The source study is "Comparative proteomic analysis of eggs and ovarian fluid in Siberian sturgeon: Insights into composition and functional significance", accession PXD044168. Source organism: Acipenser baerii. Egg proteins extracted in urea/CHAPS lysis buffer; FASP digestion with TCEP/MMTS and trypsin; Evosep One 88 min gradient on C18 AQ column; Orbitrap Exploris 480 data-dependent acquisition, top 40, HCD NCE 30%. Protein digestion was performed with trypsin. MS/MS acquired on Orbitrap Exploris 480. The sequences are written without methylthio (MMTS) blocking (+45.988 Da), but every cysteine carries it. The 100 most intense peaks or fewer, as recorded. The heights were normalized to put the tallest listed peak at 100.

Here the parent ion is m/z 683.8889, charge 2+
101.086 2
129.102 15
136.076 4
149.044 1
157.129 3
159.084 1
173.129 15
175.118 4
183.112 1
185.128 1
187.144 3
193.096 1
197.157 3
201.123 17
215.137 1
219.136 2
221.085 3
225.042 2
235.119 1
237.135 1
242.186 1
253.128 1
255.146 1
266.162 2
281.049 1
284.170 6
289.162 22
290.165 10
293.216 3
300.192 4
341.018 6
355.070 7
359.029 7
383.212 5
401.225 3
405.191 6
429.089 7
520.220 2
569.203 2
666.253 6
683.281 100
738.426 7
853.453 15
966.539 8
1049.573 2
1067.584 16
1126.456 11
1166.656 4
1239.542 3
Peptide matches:
  SLVTLDGGQLVHK (confidence 0.99)
Modifications: none; Calculated monoisotopic mass: 1365.7616 Da; Mass error: +1.2 ppm; Explained intensity: 32%; Measured neutral mass: 1365.763 Da
Assigned peaks: y1-H2O 129.10, a2 173.13, b2-H2O 183.11, b2 201.12, y2-H2O 266.16, y2 284.17, b3 300.19, y7 738.43, y8 853.45, y9 966.54, y10-H2O 1049.57, y10 1067.58, y11 1166.66